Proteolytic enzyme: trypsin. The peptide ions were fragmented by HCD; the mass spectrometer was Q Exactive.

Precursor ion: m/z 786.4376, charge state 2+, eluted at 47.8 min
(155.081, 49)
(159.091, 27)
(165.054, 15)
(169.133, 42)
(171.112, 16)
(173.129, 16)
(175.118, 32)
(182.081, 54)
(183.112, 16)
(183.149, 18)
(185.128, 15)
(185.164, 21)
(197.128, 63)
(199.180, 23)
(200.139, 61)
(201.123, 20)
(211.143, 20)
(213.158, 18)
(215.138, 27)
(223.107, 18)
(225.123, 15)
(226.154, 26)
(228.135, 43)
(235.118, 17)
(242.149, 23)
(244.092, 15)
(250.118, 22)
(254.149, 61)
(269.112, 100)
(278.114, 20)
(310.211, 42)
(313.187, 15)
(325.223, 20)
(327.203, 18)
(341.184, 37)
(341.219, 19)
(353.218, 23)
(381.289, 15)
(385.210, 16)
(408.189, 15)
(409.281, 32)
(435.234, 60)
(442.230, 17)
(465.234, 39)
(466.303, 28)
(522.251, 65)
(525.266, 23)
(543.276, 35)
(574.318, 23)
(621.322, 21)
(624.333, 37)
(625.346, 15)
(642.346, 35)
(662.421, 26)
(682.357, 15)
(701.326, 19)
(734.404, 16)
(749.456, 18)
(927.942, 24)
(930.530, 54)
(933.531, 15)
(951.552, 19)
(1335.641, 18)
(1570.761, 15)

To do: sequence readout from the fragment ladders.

The precursor ion at m/z 786.4376 carries charge 2+, so its neutral mass is 1570.861 Da.

The y ions, taken from the C-terminus, build up from water plus a proton (19.018):
y1 182.081: +163.063 = Y
y2 269.112: +87.031 = S
y4 465.234: +196.122 = a gap that fits P + V (order open)
y5 522.251: +57.017 = G
y6 621.322: +99.071 = V
y7 734.404: +113.082 = L/I
y9 930.530: +196.126 = a gap that fits P + V (order open)
The gap from the last y ion to the whole peptide (MH+) is 641.34, which corresponds to a gap of unknown composition

b ions: N-terminus first, starting mass one proton (1.007):
b2 171.112: +170.105 = a gap that fits A + V, or G + L/I (order open)
b3 228.135: +57.023 = G
b4 327.203: +99.068 = V
b5 442.230: +115.027 = D
b6 543.276: +101.046 = T
b7 642.346: +99.070 = V
b ion 951.552: +309.206 = a gap of unknown composition

Reading, N- to C-terminus: {170.105}GVDTV{196.126}LVG{196.122}SY (unresolved stretches are given as masses). Leu and Ile weigh the same, so both are written L.

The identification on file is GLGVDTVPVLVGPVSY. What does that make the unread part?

- GL: calculated 170.106, observed 170.105
- PV: calculated 196.121, observed 196.126
- PV: calculated 196.121, observed 196.122
Its calculated mass is 1570.861 Da, and the precursor gives 1570.861.

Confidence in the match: 0.99
Annotation: b2 171.112, y1 182.081, a3 200.139, b3 228.135, int VGP 254.149, y2 269.112, int PVL 310.211, b4 327.203, int GPVS 341.184, int VGPV 353.218, int LGVD 385.210, int VPVL 409.281, b5 442.230, y4 465.234, int PVLVG 466.303, y5 522.251, b6-H2O 525.266, b6 543.276, y6 621.322, b7-H2O 624.333, b7 642.346, y7 734.404, y9 930.530, b10-H2O 933.531, b10 951.552